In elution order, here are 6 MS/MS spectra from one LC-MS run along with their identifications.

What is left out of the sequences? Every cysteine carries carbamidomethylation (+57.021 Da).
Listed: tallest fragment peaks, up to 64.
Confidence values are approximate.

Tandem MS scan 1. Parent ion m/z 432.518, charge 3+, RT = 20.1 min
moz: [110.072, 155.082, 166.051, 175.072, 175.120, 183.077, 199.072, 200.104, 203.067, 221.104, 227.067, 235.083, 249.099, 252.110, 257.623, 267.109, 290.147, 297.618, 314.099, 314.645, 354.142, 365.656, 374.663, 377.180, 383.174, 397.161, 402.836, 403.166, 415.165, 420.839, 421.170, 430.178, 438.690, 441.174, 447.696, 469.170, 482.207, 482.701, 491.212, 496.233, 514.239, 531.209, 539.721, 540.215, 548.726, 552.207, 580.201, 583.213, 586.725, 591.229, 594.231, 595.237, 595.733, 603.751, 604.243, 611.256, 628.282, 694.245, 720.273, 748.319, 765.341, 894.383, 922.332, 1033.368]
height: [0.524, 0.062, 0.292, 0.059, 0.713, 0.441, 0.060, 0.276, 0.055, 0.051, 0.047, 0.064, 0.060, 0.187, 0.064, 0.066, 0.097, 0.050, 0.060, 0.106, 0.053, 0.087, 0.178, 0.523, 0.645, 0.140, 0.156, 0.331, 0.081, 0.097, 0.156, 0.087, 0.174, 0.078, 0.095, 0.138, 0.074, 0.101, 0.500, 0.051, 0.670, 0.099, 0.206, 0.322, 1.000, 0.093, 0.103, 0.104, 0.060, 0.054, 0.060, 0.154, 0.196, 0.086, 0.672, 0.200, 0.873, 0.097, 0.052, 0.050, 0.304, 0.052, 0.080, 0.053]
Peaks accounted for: H immonium = 110.072; int DS-CO = 175.072; y1 = 175.120; b2-NH3 = 183.077; b2 = 200.104; int DS = 203.067; int EH-H2O = 249.099; int HN = 252.110; y4^2+ = 257.623; int EH = 267.109; y2 = 290.147; y5^2+ = 314.645; int SEH = 354.142; y6-NH3^2+ = 374.663; y3 = 377.180; y6^2+ = 383.174; y7-H2O^2+ = 438.690; y7^2+ = 447.696; int DSEH = 469.170; y8-H2O^2+ = 482.207; y8-NH3^2+ = 482.701; y8^2+ = 491.212; y4-H2O = 496.233; y4 = 514.239; b5 = 531.209; y9-H2O^2+ = 539.721; y9-NH3^2+ = 540.215; y9^2+ = 548.726; b10-H2O^2+ = 552.207; y10-H2O^2+ = 603.751; y10-NH3^2+ = 604.243; y5-NH3 = 611.256; y5 = 628.282; y6-NH3 = 748.319; y6 = 765.341; y7 = 894.383
ID: AQDSEHNHSDR [0.99]
Modified residues: none
Share of listed intensity explained: 77%
From protein: Voltage-dependent L-type calcium channel subunit beta-3 (CACNB3, P54284)
Neutral mass: 1294.532 Da
Residues the ladder does not order: A1-Q2

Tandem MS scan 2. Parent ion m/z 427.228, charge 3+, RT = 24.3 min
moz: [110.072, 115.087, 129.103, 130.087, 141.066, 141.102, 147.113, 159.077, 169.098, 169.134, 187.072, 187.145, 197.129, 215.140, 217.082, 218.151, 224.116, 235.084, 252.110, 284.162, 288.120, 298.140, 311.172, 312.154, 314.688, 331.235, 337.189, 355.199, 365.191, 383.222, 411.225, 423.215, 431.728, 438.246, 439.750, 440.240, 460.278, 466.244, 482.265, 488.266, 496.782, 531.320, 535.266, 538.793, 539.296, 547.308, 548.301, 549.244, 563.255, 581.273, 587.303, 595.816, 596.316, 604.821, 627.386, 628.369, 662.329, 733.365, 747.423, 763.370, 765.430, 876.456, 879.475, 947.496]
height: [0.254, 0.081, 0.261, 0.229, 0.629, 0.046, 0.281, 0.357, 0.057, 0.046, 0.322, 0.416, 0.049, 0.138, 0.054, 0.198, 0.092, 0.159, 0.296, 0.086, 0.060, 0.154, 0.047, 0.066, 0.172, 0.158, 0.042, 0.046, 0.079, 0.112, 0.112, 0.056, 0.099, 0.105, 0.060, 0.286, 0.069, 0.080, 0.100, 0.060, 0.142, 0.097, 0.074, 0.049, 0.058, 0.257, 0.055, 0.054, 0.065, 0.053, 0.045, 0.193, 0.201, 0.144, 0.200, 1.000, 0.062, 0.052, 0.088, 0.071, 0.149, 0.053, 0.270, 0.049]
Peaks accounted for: H immonium = 110.072; y1-H2O = 129.103; y1-NH3 = 130.087; int PA-CO = 141.102; y1 = 147.113; a2 = 159.077; int PA = 169.098; b2 = 187.072; int TI-CO = 187.145; int TI-H2O = 197.129; int TI = 215.140; int DT = 217.082; y2 = 218.151; int NH-CO = 224.116; int NH = 252.110; b3 = 288.120; int PAQ[Deamidated] = 298.140; y6^2+ = 314.688; y3 = 331.235; y7^2+ = 383.222; int PAQ[Deamidated]L = 411.225; y8-NH3^2+ = 431.728; y8^2+ = 440.240; y4 = 460.278; int TINH = 466.244; int PAQ[Deamidated]LA = 482.265; y9-NH3^2+ = 488.266; y9^2+ = 496.782; y5 = 531.320; y10-NH3^2+ = 538.793; y10-NH3^2+ iso1 = 539.296; y10^2+ = 547.308; y11-H2O^2+ = 595.816; y11-H2O^2+ iso1 = 596.316; y11^2+ = 604.821; y6 = 628.369; y7 = 765.430; y8 = 879.475
ID: ADTINHPAQ[Deamidated]LAK [0.99]
Modified residues: deamidation on Q9
Share of listed intensity explained: 75%
From protein: Voltage-dependent L-type calcium channel subunit beta-3 (CACNB3, P54284)
Neutral mass: 1278.662 Da
Residues the ladder does not order: none

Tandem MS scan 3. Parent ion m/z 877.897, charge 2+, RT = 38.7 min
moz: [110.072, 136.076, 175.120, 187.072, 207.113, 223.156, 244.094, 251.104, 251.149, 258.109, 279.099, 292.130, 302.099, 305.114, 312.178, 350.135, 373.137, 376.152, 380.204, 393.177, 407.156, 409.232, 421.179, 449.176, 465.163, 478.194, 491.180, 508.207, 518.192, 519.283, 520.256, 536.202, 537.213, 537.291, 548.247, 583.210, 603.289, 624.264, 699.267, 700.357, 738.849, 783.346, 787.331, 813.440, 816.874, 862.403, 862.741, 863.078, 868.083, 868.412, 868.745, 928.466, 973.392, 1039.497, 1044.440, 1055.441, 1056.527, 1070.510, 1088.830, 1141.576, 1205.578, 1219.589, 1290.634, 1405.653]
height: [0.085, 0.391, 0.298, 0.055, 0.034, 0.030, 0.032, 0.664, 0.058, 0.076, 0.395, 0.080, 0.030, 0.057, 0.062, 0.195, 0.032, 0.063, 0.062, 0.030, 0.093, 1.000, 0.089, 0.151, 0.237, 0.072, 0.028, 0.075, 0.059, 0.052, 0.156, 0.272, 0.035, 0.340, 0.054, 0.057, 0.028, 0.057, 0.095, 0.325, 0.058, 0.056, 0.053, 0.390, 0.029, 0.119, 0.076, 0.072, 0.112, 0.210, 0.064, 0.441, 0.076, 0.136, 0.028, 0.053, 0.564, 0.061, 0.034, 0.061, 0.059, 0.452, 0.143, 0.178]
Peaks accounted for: H immonium = 110.072; Y immonium = 136.076; y1 = 175.120; int AD = 187.072; int QD = 244.094; a2 = 251.104; int ADA = 258.109; b2 = 279.099; int YQ = 292.130; y2 = 312.178; b3 = 350.135; int YQD = 407.156; y3 = 409.232; b4 = 465.163; int DAYQ = 478.194; a5 = 508.207; b5-H2O = 518.192; y4-H2O = 519.283; b5 = 536.202; y4 = 537.291; b6 = 699.267; y5 = 700.357; y12^2+ = 738.849; y6 = 813.440; y7 = 928.466; y8-NH3 = 1039.497; b9 = 1055.441; y8 = 1056.527; y9 = 1219.589; y10 = 1290.634; y11 = 1405.653
ID: DYADAYQDLYQPHR [0.99]
Modified residues: none
Share of listed intensity explained: 77%
From protein: Voltage-dependent L-type calcium channel subunit beta-3 (CACNB3, P54284)
Neutral mass: 1753.779 Da
Residues the ladder does not order: D1-Y2

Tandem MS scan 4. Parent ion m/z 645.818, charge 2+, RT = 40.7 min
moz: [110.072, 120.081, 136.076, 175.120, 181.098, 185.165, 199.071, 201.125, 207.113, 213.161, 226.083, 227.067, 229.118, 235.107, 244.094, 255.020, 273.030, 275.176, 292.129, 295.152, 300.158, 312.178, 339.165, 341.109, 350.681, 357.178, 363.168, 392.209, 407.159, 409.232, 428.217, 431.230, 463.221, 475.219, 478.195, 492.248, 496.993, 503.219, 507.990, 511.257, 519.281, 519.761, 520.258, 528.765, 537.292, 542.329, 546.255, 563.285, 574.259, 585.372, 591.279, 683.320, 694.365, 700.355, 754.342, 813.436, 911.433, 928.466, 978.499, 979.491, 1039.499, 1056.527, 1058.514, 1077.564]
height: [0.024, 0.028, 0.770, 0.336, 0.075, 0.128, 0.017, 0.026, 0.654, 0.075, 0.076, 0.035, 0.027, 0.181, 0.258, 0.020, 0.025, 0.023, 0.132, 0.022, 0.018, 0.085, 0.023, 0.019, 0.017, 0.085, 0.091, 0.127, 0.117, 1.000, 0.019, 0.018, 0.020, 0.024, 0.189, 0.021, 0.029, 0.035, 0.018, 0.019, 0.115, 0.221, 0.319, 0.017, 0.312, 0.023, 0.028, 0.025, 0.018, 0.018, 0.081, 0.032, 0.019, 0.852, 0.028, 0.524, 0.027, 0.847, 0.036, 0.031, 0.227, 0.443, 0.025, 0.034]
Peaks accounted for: H immonium = 110.072; Y immonium = 136.076; y1 = 175.120; int DL-CO = 201.125; a2 = 207.113; int DL = 229.118; b2 = 235.107; int QD = 244.094; int YQ = 292.129; y2-NH3 = 295.152; y2 = 312.178; y5^2+ = 350.681; int QDL = 357.178; b3 = 363.168; y3-NH3 = 392.209; int YQD = 407.159; y3 = 409.232; b4 = 478.195; y4-H2O = 519.281; y8-H2O^2+ = 519.761; y8^2+ = 528.765; y4 = 537.292; a5 = 563.285; b5 = 591.279; y5 = 700.355; b6 = 754.342; y6 = 813.436; y7-NH3 = 911.433; y7 = 928.466; y8-NH3 = 1039.499; y8 = 1056.527
ID: AYQDLYQPHR [0.99]
Modified residues: none
Share of listed intensity explained: 85%
From protein: Voltage-dependent L-type calcium channel subunit beta-3 (CACNB3, P54284)
Neutral mass: 1289.621 Da
Residues the ladder does not order: A1-Y2

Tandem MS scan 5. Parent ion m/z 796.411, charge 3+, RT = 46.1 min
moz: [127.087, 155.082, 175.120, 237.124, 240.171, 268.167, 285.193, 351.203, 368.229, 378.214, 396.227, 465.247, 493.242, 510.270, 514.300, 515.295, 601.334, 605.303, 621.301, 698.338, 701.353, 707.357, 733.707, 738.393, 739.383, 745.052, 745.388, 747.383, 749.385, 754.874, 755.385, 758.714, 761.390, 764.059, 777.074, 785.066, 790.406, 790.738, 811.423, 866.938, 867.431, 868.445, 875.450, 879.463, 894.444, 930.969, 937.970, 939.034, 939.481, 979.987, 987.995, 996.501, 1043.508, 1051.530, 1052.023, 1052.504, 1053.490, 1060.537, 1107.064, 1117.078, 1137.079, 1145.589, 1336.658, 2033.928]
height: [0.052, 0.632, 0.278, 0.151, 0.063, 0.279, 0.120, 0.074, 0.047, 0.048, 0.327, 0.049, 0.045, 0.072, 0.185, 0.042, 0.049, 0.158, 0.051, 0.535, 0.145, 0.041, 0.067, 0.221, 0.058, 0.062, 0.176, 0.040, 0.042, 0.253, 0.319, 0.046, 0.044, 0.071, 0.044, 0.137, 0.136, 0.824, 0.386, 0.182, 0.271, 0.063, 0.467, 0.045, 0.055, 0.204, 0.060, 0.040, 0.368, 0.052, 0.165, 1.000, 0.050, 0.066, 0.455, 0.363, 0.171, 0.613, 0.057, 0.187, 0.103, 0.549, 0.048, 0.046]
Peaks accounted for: a2 = 127.087; b2 = 155.082; y1 = 175.120; a3 = 240.171; b3 = 268.167; a4 = 368.229; b4-H2O = 378.214; b4 = 396.227; b5-NH3 = 493.242; b5 = 510.270; y4 = 514.300; y5 = 601.334; y10^2+ = 605.303; b6-NH3 = 621.301; y12^2+ = 698.338; y18^3+ = 707.357; y6 = 738.393; y19^3+ = 745.052; y13^2+ = 754.874; y20^3+ = 764.059; p-H2O^3+ = 790.406; p-NH3^3+ = 790.738; y14^2+ = 811.423; y15-NH3^2+ = 866.938; y7 = 867.431; y15^2+ = 875.450; b8 = 879.463; y16-NH3^2+ = 930.969; y16^2+ = 939.481; y17-NH3^2+ = 987.995; y17^2+ = 996.501; y18-H2O^2+ = 1051.530; y18-NH3^2+ = 1052.023; y9 = 1053.490; y18^2+ = 1060.537; b20^2+ = 1107.064; y19^2+ = 1117.078; y20-NH3^2+ = 1137.079; y20^2+ = 1145.589
ID: PGLQNQQLLGERGEEHSPLER [0.99]
Modified residues: none
Share of listed intensity explained: 81%
From protein: Voltage-dependent L-type calcium channel subunit beta-3 (CACNB3, P54284)
Neutral mass: 2386.211 Da
Residues the ladder does not order: G10-E11, G13-E14, P18-E20

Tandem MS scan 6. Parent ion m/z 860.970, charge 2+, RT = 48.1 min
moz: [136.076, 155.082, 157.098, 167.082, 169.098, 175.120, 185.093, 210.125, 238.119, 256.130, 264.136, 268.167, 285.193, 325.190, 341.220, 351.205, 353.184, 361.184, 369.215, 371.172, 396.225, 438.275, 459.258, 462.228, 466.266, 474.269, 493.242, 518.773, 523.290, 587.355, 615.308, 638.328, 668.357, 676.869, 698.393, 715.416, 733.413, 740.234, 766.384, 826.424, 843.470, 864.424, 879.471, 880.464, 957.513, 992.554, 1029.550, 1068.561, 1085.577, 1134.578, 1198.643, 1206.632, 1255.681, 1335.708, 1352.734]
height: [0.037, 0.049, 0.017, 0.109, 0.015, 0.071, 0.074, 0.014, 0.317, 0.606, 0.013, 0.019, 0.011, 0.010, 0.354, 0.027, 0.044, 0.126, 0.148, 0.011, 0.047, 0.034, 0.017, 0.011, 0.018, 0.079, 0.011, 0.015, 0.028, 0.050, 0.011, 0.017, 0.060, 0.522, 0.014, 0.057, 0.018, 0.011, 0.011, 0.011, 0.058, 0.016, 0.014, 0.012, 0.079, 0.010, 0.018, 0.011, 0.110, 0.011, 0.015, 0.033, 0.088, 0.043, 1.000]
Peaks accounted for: int PG = 155.082; a2 = 157.098; b2-H2O = 167.082; y1 = 175.120; b2 = 185.093; b3-H2O = 238.119; b3 = 256.130; int IPG = 268.167; a4 = 341.220; b4-H2O = 351.205; y3 = 361.184; b4 = 369.215; int PGLQ = 396.225; a5 = 438.275; b5 = 466.266; y4 = 474.269; b6 = 523.290; y5 = 587.355; int PGLQNQ = 638.328; y12-NH3^2+ = 668.357; y12^2+ = 676.869; y6-NH3 = 698.393; y6 = 715.416; y13^2+ = 733.413; y7 = 843.470; y8 = 957.513; y9 = 1085.577; y11 = 1255.681; y12-NH3 = 1335.708; y12 = 1352.734
ID: PSAIPGLQNQQLLGER [0.90]
Modified residues: none
Share of listed intensity explained: 92%
From protein: Voltage-dependent L-type calcium channel subunit beta-3 (CACNB3, P54284)
Neutral mass: 1719.925 Da
Residues the ladder does not order: P1-S2, G14-E15

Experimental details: Sample origin: Homo sapiens. MS2 fragmentation method: HCD.